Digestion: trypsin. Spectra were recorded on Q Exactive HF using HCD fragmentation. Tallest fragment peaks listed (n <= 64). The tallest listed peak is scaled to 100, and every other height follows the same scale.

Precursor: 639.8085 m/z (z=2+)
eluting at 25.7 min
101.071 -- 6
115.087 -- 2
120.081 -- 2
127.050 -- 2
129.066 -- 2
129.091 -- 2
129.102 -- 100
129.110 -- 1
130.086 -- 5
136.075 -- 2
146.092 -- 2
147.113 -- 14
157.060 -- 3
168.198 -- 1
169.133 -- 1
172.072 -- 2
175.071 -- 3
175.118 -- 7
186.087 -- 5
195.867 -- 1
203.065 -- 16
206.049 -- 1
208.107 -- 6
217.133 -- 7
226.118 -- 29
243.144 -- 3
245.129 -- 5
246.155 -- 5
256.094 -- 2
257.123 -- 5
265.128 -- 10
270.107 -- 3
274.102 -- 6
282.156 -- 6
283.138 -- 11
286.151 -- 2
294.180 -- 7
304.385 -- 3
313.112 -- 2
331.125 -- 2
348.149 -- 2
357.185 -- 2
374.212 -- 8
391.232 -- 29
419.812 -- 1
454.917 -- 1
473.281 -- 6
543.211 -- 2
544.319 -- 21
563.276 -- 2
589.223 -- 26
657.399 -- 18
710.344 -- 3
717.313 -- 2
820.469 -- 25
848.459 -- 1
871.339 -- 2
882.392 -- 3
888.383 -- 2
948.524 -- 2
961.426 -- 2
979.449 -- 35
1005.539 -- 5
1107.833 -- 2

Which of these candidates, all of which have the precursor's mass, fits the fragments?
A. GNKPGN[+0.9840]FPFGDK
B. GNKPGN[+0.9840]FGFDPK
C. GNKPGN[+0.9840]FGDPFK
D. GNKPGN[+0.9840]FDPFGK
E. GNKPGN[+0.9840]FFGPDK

The peptide is GNKPGN[+0.9840]FGDPFK (C).

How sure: highly likely, 95%
Peaks accounted for: y1-H2O at 129.102 | y9 at 979.449 | y3 at 391.232 | int. PGN[+0.9840]FGD at 589.223 | y1 at 147.113 | b3-NH3 at 283.138 | y3-NH3 at 374.212 | y2 at 294.180 | b3-H2O at 282.156 | y1-NH3 at 130.086 | y6 at 710.344 | y8 at 882.392 | int. PGN[+0.9840] at 270.107 | b9 at 888.383 | F immonium at 120.081 | y5 at 563.276 | b2 at 172.072 | y9-H2O at 961.426